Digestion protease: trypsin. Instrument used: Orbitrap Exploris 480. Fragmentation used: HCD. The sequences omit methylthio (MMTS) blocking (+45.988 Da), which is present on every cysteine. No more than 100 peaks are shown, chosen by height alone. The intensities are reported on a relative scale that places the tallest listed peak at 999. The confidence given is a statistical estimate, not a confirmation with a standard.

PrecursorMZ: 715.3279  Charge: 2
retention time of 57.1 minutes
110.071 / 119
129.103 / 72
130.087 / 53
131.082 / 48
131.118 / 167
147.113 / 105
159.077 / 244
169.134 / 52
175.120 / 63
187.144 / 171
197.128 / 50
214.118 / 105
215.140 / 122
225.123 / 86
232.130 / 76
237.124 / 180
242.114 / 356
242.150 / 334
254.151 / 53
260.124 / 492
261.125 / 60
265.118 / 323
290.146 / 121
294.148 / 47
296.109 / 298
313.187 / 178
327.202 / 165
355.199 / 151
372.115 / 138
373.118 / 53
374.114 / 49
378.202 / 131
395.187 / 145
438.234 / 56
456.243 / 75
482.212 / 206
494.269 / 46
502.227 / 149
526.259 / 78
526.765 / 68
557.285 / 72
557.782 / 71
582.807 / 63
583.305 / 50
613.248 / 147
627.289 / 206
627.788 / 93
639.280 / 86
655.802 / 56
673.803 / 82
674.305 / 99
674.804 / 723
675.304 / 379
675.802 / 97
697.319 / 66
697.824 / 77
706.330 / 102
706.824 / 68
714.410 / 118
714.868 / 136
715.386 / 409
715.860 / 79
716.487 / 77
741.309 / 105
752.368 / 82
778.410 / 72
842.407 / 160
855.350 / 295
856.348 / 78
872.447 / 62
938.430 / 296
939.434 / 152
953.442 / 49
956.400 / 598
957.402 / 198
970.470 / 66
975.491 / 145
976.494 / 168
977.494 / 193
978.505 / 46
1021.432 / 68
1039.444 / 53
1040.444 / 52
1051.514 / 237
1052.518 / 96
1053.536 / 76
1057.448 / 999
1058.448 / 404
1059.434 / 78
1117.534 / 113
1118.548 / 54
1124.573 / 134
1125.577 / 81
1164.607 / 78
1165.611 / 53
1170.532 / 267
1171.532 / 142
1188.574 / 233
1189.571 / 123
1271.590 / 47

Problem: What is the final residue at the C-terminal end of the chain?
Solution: K, lysine.

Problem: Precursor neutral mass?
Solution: With 1.00728 as the proton mass, (m/z − 1.00728) × 2 = 1428.641 Da.

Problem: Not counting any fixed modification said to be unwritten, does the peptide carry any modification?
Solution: No, there is none to report.

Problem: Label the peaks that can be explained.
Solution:
147.113 → y1
296.109 → y2
482.212 → y4
613.248 → y5
741.309 → y6
855.350 → y7
956.400 → y8
1057.448 → y9
1170.532 → y10
1271.590 → y11
159.077 → b2
260.124 → b3
129.103 → y1-H2O
130.087 → y1-NH3
1039.444 → y9-H2O
627.289 → y11-H2O++
655.802 → y12-H2O++
242.114 → b3-H2O
355.199 → b4-H2O
456.243 → b5-H2O
131.082 → a2
232.130 → a3
706.330 → precursor-H2O++
187.144 → TL-CO internal
197.128 → TL-H2O internal
215.140 → TL internal
261.125 → b3 13C
627.788 → y11-H2O++ 13C
856.348 → y7 13C
957.402 → y8 13C
1040.444 → y9-H2O 13C
1058.448 → y9 13C
1171.532 → y10 13C

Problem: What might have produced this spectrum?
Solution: TGTLTTNQMSVCK, 99%
Likely co-fragmented peptide: LQAFQGYQVTM[Oxidation]K (2+), giving b2 242.150, y2 294.148, b3 313.187, y7 842.407, y8 970.470, y9 1117.534, y10 1188.574